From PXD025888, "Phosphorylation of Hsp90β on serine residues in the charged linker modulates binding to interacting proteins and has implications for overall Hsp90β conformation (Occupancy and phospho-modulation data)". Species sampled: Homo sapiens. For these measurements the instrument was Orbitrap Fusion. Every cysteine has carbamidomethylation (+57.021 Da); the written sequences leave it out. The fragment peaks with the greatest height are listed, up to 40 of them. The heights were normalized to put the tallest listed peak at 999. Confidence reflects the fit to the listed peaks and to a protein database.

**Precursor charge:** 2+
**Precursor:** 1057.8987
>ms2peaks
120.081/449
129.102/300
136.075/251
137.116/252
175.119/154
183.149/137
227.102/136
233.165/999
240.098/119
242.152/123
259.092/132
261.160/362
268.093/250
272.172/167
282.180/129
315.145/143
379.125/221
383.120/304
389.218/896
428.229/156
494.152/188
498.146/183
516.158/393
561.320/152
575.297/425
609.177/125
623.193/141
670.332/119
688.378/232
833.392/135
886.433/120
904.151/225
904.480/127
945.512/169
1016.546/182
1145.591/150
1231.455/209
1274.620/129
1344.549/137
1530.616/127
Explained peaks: 261.160 -> b2+ +FI; 389.218 -> b3+ +Q; 575.297 -> b4+ +W; 688.378 -> b5+ +L; 945.512 -> b7+ +KE; 1016.546 -> b8+ +A; 1145.591 -> b9+ +E; 1274.620 -> b10+ +E; 233.165 -> a2+; 242.152 -> int. IQ; 259.092 -> int. EE; 315.145 -> int. QW; 428.229 -> int. IQW; 120.081 -> imm(F)
Plausible peptides:
  FIQWLKEAEEES[+79.9663]S[+79.9663]EDD, probability 0.99
Modifications: phosphorylation on S12 and phosphorylation on S13; Explained intensity: 49%; From protein: Translation initiation factor eIF2B subunit epsilon (EIF2B5, Q13144); Observed mass: 2113.783 Da